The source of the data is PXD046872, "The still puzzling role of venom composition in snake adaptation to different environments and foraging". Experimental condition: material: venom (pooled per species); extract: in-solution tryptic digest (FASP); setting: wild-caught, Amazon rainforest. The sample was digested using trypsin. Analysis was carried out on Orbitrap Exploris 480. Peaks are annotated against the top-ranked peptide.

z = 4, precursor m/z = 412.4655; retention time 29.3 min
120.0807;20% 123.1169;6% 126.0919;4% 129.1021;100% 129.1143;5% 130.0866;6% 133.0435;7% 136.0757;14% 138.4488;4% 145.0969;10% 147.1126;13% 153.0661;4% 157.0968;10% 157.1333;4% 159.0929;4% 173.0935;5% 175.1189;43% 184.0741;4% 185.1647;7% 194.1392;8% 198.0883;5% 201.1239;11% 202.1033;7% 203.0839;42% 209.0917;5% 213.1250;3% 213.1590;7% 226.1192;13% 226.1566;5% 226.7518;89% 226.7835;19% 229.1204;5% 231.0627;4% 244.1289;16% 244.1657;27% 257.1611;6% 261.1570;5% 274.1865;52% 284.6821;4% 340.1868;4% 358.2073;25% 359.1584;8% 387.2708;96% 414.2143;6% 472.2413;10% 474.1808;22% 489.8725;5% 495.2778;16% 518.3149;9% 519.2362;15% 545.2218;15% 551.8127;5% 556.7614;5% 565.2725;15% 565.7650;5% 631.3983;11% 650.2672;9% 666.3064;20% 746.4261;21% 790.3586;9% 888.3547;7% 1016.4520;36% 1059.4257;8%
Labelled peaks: 175.1189 -> y1 +R; 274.1865 -> y2 +V; 387.2708 -> y3 +L; 194.1392 -> y3 2+; 518.3149 -> y4 +M; 631.3983 -> y5 +L; 746.4261 -> y6 +D; 495.2778 -> y8 2+ +DK; 551.8127 -> y9 2+ +L; 244.1289 -> b2 +KN[Deamidated]; 359.1584 -> b3 +D; 474.1808 -> b4 +D; 545.2218 -> b5 +A; 1016.4520 -> b9; 565.2725 -> b10 2+ +L; 257.1611 -> y2-NH3; 226.1192 -> b2-H2O; 556.7614 -> b10-NH3 2+; 185.1647 -> internal-LV-CO; 201.1239 -> internal-LD-CO; 213.1590 -> internal-LV; 229.1204 -> internal-LD; 231.0627 -> internal-N[Deamidated]D; 472.2413 -> internal-LDKD; 129.1143 -> immonium R
Rank 1: KN[Deamidated]DDALDKDLMLVR
Reliability: confident, 98%
Modified residues: deamidation on N2
Calculated mass: 1645.8345 Da
Precursor error: -1.0 ppm
Explained intensity: 45%
Bond coverage: 11 of 13
Stretches of unproven order: K1-N2, D7-K8